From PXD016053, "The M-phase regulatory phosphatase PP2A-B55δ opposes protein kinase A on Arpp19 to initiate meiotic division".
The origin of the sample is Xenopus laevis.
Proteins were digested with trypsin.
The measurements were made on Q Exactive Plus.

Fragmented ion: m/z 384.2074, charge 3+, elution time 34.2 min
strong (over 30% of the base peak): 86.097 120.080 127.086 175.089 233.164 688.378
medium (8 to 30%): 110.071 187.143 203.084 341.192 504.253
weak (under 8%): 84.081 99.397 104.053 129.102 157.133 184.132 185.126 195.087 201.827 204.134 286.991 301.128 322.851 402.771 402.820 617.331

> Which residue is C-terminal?
Lysine [K].

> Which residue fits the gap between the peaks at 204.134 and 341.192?
The separation is 137.058, consistent with histidine (H) at residue mass 137.059.

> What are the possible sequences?
FIAMALYHGK
Match probability: 99%

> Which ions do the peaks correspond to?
[(84.081, "immonium K-NH3"), (86.097, "immonium L/I"), (104.053, "immonium M"), (110.071, "immonium H"), (120.080, "immonium F"), (129.102, "y1-H2O"), (157.133, "IA-CO internal"), (175.089, "AM-CO internal"), (185.126, "IA internal"), (195.087, "HG internal"), (203.084, "AM internal"), (204.134, "y2"), (233.164, "a2"), (301.128, "YH internal"), (341.192, "y3"), (504.253, "y4"), (617.331, "y5"), (688.378, "y6")]